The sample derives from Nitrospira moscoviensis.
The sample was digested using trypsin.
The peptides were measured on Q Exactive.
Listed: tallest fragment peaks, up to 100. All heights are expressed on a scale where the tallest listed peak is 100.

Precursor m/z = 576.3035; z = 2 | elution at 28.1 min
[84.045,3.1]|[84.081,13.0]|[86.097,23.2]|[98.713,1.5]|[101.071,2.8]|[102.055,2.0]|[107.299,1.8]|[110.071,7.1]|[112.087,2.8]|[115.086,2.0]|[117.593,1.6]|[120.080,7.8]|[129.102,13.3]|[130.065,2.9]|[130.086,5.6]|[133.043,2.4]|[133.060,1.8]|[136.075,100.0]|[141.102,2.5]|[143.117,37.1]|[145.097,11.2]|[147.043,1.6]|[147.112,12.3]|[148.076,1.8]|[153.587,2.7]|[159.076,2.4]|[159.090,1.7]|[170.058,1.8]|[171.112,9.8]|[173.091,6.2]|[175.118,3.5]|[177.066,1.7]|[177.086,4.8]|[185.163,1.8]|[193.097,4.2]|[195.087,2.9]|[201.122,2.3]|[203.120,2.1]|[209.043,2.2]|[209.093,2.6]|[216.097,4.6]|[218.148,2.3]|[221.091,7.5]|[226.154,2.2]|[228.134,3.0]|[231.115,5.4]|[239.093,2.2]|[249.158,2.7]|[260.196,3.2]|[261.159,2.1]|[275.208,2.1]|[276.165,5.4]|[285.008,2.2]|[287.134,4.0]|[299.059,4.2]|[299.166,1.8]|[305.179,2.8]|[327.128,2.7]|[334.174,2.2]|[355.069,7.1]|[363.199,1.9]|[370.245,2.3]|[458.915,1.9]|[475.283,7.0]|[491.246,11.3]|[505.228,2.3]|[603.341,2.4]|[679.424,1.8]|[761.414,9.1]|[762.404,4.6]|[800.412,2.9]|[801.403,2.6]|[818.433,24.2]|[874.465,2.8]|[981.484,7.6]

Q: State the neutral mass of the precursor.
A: Using (m/z − 1.00728) × 2, the mass is 1150.592 Da.

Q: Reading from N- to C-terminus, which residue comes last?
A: Lysine (K).

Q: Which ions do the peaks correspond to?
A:
147.112  y(1)
260.196  y(2)
475.283  y(4)
603.341  y(5)
761.414  y(7)
818.433  y(8)
981.484  y(9)
491.246  y(9)^2
171.112  b(2)
334.174  b(3)
129.102  y(1)-H2O
130.086  y(1)-NH3
370.245  y(3)-H2O
800.412  y(8)-H2O
801.403  y(8)-NH3
143.117  a(2)
159.076  int(GT)
193.097  int(YG-CO)
216.097  int(QS)
221.091  int(YG)
287.134  int(GTQ)
84.045  imm Q-NH3
84.081  imm K-NH3
86.097  imm L/I
101.071  imm Q
136.075  imm Y

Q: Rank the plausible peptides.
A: GLYGGTQSQLK
ID confidence: 99%

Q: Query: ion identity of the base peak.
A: The ion observed at m/z 136.075 is imm Y. It represents the immonium ion of tyrosine.

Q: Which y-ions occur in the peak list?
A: y1, y2, y4, y5, y7, y8 and y9.

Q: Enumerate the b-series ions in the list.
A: b2 and b3.